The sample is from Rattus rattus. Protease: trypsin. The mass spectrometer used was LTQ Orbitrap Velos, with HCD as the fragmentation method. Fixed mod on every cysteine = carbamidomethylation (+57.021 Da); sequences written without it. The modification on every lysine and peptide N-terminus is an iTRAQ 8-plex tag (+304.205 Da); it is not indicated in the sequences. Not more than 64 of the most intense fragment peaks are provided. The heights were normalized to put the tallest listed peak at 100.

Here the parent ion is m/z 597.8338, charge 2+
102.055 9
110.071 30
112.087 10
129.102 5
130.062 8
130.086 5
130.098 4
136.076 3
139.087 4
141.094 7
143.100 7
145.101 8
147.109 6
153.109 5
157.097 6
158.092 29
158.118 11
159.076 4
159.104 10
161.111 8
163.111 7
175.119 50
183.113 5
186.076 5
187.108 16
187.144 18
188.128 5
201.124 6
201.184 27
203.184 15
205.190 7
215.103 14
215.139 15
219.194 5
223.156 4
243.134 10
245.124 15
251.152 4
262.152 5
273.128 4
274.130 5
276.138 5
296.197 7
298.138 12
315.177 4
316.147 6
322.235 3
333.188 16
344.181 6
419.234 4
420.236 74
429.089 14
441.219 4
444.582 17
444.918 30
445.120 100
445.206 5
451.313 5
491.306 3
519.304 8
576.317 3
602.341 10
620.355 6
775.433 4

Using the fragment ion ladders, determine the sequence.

The neutral mass calculated from the precursor m/z 597.8338 and charge 2+ is 1193.653 Da.

The y-ion series, read from the C-terminus, with a start of 19.018 (water plus a proton):
y1 175.119: +156.101 = R
y2 262.152: +87.033 = S
y3 333.188: +71.036 = A
y? 775.433: +442.245 = residues left unassigned
From the final y ion to the full peptide (MH+): 419.23 = D with the terminal +304.21

Take a proton (1.007) as the start and read the b series from the N-terminus:
b1 420.236: +419.229 = D with the terminal +304.21
b2 519.304: +99.068 = V
b3 620.355: +101.051 = T

The complement of y 333.188 lies 242.12 from b 620.355: a gap that could be E + L/I

The steps fix DVT[242.12 Da]ASR, where a mass stands for residues that they leave open.

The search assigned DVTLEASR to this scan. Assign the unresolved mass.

LE accounts for the 242.12 gap (calc. 242.127).
Total: 1193.656 Da calculated, 1193.653 Da from the precursor.

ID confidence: very strong
Peaks accounted for: 420.24 -> b1, 175.12 -> y1, 158.09 -> y1-NH3, 333.19 -> y3, 245.12 -> y2-NH3, 602.34 -> b3-H2O, 112.09 -> imm. R-NH3, 102.06 -> imm. E, 519.30 -> b2, 620.36 -> b3, 344.18 -> internal TLE, 262.15 -> y2, 445.21 -> y4-NH3, 315.18 -> y3-H2O, 775.43 -> y7, 491.31 -> a2